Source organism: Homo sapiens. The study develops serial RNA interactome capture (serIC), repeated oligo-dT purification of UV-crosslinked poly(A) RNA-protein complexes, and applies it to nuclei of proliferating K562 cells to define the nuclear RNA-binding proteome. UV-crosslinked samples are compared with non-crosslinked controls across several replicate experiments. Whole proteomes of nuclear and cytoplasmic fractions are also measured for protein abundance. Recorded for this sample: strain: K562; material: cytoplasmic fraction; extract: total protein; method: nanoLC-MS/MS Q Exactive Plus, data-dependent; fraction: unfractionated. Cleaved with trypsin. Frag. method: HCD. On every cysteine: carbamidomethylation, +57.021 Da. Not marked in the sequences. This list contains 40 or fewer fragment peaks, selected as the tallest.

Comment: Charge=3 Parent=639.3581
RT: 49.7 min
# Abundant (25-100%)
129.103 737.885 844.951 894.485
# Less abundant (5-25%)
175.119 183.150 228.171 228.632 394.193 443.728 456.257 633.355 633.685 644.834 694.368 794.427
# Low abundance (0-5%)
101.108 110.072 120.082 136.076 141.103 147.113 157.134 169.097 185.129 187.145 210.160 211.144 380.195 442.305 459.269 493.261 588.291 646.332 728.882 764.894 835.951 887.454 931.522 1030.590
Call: KVTLSVLSREQSEGVGAR, 0.99
Chemical formula: C80H142N26O28
Calculated mass: 1915.0487 Da
Explained intensity: 60%
Order not fixed by the main ion series: S8-E13, G14-G16
Peaks accounted for:
  101.108 a_1
  175.119 y_1
  210.160 b_2-H2O
  211.144 b_2-NH3
  228.171 b_2
  442.305 b_4
  459.269 y_5
  588.291 y_11(2+)
  633.355 precursor-H2O(3+)
  633.685 precursor-NH3(3+)
  644.834 y_12(2+)
  694.368 y_13(2+)
  728.882 y_14-H2O(2+)
  737.885 y_14(2+)
  794.427 y_15(2+)
  835.951 b_16(2+)
  844.951 y_16(2+)
  894.485 y_17(2+)